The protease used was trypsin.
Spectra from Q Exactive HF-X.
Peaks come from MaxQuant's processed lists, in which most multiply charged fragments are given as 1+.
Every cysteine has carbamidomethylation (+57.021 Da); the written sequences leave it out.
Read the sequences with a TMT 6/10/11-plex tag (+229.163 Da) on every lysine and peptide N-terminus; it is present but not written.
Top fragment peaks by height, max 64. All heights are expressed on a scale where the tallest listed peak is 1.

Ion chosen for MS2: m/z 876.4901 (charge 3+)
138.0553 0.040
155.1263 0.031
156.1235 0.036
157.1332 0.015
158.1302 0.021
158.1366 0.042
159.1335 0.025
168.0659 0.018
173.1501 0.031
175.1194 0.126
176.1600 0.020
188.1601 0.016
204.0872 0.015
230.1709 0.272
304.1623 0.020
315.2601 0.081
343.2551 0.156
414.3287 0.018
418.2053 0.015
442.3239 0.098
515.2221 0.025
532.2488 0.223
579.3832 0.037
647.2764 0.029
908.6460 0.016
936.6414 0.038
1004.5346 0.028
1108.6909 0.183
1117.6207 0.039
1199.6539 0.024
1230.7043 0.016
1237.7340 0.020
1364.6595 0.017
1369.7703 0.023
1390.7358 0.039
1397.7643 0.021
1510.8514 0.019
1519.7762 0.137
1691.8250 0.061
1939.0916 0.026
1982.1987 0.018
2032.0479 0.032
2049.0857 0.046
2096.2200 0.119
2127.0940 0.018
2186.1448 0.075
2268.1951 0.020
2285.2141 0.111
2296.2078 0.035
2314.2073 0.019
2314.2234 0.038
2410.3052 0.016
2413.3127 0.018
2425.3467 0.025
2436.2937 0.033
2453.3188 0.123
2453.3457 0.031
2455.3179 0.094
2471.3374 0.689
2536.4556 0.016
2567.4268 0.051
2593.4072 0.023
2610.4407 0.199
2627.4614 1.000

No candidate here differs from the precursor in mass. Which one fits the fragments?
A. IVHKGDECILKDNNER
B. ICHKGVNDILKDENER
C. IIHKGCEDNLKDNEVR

A

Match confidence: 0.99
Ions assigned: 175.1194 [y1]; 230.1709 [tag ion]; 304.1623 [y2]; 315.2601 [a1]; 343.2551 [b1]; 414.3287 [a2]; 418.2053 [y3]; 442.3239 [b2]; 515.2221 [y4-NH3]; 532.2488 [y4]; 579.3832 [b3]; 647.2764 [y5]; 908.6460 [a4]; 936.6414 [b4]; 1004.5346 [y6]; 1108.6909 [b6]; 1117.6207 [y7]; 1230.7043 [y8]; 1237.7340 [b7]; 1369.7703 [a8]; 1390.7358 [y9]; 1397.7643 [b8]; 1510.8514 [b9]; 1519.7762 [y10]; 1691.8250 [y12]; 2032.0479 [y13-NH3]; 2049.0857 [y13]; 2096.2200 [b12]; 2186.1448 [y14]; 2268.1951 [y15-NH3]; 2285.2141 [y15]; 2425.3467 [a15]; 2453.3457 [b15]; 2627.4614 [precursor]